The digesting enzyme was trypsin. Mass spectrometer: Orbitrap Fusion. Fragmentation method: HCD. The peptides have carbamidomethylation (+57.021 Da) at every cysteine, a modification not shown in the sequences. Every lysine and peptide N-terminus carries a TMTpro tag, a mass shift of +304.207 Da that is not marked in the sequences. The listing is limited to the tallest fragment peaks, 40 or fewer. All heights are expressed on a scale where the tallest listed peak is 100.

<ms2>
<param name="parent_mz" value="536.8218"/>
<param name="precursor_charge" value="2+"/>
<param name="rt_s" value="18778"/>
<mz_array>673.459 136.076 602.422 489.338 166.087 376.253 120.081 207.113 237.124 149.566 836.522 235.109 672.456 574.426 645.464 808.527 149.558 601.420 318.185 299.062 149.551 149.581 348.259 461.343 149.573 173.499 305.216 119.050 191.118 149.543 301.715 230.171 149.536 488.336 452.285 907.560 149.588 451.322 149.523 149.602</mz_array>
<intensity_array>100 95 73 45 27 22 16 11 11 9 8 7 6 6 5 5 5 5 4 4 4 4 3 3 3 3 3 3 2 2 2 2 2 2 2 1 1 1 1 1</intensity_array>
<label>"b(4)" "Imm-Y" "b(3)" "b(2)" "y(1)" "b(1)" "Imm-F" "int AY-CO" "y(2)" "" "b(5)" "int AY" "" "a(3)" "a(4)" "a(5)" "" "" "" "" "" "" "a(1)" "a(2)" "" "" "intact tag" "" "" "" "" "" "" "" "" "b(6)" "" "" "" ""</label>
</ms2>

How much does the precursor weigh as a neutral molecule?
1071.629 Da [(m/z − 1.00728) × 2].

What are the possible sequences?
ALLAYAF
Estimated probability: 98%
Close rivals: none found